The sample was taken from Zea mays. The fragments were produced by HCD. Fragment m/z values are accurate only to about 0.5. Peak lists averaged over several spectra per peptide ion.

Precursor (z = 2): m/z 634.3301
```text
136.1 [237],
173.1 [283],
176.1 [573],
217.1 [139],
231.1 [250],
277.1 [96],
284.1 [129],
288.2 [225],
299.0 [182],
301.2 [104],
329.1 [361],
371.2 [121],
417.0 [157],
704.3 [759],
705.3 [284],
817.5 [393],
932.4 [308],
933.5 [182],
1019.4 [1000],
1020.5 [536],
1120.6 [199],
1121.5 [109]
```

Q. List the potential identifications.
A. FTSDLSSEIIR, high

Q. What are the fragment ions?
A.
- b2-H2O, 231.1
- y2, 288.2
- y6, 704.3
- y6 13C, 705.3
- y7, 817.5
- y8, 932.4
- y8 13C, 933.5
- y9, 1019.4
- y9 13C, 1020.5
- y10, 1120.6
- y10 13C, 1121.5

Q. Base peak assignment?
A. That's y9 at m/z 1019.4, in other words the last 9 residues (SDLSSEIIR), charge 1+.

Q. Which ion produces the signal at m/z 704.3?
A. The ion y6 gives the peak at m/z 704.3; it corresponds to the last 6 residues (SSEIIR), charge 1+.